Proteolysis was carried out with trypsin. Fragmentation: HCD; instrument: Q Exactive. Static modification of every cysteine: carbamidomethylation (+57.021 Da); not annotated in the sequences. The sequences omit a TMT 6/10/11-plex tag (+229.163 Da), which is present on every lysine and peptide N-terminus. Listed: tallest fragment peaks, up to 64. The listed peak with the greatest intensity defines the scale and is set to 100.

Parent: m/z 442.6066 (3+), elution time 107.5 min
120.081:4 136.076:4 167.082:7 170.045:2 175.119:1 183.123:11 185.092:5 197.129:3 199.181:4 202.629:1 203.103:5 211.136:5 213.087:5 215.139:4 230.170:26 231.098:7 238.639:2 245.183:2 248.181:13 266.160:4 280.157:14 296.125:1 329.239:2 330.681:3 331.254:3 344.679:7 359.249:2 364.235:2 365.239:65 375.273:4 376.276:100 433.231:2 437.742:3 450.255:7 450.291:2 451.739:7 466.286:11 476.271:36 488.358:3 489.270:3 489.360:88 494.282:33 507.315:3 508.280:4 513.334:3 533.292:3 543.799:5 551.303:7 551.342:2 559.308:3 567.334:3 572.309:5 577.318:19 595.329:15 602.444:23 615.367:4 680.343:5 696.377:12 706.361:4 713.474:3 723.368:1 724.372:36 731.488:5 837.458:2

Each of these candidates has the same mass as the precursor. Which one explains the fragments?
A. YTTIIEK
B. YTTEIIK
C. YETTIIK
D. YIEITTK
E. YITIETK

B (YTTEIIK). A count of matched b and y ions gives 4 for A, 9 for B, 6 for C, 1 for D and 1 for E.

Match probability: 0.98
Assignments: y1 376.276, y2 489.360, y2++ 245.183, y3 602.444, y4 731.488, b2 494.282, b3 595.329, b4 724.372, b5 837.458, y1-NH3 359.249, y4-H2O 713.474, b2-H2O 476.271, b3-H2O 577.318, b4-H2O 706.361, a1 365.239, a2 466.286, a3 567.334, a4 696.377, internal TT-H2O 185.092, internal TT 203.103, internal TE-H2O 213.087, internal TE 231.098, immonium Y 136.076, cleaved tag 230.170